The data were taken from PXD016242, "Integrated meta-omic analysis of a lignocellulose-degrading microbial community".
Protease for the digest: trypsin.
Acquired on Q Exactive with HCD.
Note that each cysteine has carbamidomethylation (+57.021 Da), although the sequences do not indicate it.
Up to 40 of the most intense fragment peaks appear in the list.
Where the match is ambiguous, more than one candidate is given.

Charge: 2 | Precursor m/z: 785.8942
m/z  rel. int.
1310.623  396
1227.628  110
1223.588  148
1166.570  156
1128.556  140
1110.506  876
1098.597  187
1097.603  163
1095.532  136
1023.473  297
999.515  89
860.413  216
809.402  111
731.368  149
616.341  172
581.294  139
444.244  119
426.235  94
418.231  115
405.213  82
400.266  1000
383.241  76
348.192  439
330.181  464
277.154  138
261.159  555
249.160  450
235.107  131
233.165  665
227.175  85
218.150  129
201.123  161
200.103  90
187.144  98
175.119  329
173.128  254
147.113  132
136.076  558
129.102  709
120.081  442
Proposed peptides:
1) LFSISYEDTDPKR, 0.99
Modified residues: none
Cleavages seen: 9 of 12
From protein: non-specific protein-tyrosine kinase (Cthe_1363, A3DF66)
Protein positions: 118-130
Species: Acetivibrio thermocellus
Interpreted peaks:
F immonium: 120.08
Y immonium: 136.08
internal SI-CO: 173.13
y1: 175.12
internal SI: 201.12
a2: 233.17
internal FS: 235.11
b2: 261.16
b3-H2O: 330.18
b3: 348.19
y3-NH3: 383.24
y3: 400.27
y5: 616.34
y6: 731.37
y7: 860.41
y8: 1023.47
y9: 1110.51
y10: 1223.59
y11: 1310.62